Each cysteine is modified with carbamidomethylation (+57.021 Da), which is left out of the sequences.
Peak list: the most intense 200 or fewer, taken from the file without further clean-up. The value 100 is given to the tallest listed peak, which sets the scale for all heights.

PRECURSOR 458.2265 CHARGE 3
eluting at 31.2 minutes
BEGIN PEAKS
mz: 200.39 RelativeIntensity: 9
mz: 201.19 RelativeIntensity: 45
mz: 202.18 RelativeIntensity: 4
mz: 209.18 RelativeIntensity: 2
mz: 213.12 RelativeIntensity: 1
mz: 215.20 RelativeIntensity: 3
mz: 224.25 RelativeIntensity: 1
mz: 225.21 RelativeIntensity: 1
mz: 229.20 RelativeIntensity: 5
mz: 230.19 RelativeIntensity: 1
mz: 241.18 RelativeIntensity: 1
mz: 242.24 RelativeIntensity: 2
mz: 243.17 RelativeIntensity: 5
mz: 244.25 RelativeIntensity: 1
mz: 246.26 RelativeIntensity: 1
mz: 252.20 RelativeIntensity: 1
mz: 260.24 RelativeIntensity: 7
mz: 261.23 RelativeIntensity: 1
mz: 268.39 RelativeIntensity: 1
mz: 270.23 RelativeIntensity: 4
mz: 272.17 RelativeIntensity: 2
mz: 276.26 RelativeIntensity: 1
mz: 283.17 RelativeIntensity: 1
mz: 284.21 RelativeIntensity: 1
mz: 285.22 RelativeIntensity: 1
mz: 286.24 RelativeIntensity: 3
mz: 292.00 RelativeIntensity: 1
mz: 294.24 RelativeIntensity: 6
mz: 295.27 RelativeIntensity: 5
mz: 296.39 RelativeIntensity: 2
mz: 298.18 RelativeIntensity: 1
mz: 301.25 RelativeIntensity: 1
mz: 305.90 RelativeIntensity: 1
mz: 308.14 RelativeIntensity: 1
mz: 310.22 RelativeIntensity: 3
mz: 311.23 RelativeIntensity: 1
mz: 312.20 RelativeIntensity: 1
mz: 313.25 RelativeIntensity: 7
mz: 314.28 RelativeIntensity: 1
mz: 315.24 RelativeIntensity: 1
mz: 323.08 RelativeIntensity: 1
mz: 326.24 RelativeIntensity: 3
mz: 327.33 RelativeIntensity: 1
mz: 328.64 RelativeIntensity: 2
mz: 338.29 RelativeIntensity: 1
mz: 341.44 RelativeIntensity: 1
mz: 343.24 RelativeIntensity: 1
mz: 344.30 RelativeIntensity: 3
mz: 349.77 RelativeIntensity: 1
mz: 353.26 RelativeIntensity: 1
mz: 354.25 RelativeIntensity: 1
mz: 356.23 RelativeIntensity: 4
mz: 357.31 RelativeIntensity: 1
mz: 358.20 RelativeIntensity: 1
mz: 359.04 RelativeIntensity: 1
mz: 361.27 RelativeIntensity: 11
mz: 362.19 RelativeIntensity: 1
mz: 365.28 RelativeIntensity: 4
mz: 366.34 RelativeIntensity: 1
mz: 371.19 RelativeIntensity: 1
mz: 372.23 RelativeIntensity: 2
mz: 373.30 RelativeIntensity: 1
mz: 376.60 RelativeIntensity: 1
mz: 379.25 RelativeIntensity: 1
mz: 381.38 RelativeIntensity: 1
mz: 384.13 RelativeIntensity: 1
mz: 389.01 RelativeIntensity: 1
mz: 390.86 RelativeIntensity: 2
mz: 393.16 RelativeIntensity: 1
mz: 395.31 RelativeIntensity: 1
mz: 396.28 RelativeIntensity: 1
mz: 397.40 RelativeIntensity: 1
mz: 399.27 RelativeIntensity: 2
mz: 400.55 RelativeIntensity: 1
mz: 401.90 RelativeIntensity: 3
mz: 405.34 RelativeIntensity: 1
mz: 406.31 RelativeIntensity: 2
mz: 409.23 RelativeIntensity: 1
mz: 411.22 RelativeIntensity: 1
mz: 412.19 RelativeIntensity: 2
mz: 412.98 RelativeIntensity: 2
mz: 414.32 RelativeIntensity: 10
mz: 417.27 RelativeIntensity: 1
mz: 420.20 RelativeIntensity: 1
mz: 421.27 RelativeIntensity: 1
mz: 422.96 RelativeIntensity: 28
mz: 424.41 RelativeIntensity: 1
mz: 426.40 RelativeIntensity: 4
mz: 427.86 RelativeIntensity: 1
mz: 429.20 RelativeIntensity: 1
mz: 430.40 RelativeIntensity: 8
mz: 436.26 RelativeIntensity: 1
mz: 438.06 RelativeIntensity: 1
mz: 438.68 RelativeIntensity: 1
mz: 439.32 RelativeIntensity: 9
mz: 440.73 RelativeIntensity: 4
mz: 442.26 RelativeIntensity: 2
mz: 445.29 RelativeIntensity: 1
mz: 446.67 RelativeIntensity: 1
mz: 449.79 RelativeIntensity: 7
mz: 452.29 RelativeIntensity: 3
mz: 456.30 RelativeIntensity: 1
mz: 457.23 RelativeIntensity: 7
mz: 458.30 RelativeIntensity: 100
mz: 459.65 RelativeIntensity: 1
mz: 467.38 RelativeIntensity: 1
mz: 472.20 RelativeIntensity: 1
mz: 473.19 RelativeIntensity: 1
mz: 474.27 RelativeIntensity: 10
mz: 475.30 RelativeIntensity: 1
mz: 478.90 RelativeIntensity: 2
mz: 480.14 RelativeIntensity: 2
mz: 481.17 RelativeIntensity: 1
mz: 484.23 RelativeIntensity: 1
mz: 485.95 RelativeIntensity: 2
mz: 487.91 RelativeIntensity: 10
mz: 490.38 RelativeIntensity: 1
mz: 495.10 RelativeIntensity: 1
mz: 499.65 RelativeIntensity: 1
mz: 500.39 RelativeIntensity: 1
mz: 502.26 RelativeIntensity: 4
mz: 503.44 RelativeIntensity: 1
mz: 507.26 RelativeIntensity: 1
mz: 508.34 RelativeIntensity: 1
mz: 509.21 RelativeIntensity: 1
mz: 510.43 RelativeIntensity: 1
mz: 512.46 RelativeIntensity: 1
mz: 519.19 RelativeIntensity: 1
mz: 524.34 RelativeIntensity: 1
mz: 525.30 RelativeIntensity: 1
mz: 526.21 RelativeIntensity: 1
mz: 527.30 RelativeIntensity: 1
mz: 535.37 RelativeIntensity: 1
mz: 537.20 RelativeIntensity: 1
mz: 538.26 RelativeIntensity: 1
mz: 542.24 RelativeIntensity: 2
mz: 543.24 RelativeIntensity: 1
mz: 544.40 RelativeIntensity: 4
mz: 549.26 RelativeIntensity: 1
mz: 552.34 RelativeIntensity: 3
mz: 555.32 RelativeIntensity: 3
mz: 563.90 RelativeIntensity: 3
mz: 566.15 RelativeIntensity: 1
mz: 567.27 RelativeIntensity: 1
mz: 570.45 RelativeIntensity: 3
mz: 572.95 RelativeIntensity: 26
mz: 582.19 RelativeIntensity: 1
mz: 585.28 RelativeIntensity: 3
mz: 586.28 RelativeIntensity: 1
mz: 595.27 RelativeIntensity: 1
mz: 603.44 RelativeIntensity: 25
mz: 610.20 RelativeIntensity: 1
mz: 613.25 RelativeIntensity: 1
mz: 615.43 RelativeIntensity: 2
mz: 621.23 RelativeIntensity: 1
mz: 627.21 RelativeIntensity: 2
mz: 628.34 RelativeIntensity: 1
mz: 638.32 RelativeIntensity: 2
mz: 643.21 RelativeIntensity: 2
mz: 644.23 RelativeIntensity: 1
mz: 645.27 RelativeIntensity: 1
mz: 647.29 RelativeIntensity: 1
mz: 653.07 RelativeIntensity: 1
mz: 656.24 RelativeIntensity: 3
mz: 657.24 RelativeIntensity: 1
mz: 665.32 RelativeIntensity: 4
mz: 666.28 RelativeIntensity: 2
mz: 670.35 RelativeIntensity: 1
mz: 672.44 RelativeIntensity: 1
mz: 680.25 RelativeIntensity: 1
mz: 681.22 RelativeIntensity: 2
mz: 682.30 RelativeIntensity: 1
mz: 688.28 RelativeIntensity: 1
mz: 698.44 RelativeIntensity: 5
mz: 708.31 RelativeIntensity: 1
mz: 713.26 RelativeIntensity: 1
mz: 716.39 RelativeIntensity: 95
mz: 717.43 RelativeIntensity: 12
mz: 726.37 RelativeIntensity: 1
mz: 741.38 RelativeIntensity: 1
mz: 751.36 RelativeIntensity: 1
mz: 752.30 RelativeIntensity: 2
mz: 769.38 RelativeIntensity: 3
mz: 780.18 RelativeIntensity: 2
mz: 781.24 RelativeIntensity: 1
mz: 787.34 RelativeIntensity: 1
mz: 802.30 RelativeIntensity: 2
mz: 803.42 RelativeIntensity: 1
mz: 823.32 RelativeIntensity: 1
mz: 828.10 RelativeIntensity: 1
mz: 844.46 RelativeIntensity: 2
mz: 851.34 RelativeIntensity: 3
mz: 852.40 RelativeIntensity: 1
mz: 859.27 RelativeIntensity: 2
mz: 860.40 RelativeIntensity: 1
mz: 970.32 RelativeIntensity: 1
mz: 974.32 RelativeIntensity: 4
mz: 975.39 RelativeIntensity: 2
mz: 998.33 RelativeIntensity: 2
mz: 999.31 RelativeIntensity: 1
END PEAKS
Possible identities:
#1 DLGLDGHYHAFK, very strong, 99%
Monoisotopic mass: 1371.6571 Da
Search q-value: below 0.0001
Protein: Shikimate dehydrogenase (NADP(+)) (aroE, P54374)
Precursor neutral mass: 1371.658 Da
Assignments:
* 200.39 = b4(2+)
* 201.19 = a2
* 229.20 = b2
* 294.24 = y2
* 365.28 = y3
* 366.34 = y3 13C
* 399.27 = b4
* 401.90 = y6(2+)
* 414.32 = y11-H2O(3+) or y11-NH3(3+)
* 430.40 = y7(2+)
* 487.91 = y8(2+)
* 502.26 = y4
* 503.44 = y4 13C
* 544.40 = y9(2+)
* 572.95 = y10(2+)
* 665.32 = y5
* 666.28 = y5 13C
* 859.27 = y7
* 860.40 = y7 13C
* 974.32 = y8
* 975.39 = y8 13C

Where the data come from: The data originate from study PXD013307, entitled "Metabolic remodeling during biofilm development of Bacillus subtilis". The biological material was derived from Bacillus subtilis subsp. subtilis NCIB 3610 = ATCC 6051 = DSM 10. Conditions of this sample: strain: NCIB 3610; material: pellicle biofilm cells; time: 32 h. Protein digestion was performed with trypsin. Fragment ions were generated by HCD. Expect fragment mass errors of up to 0.5 m/z.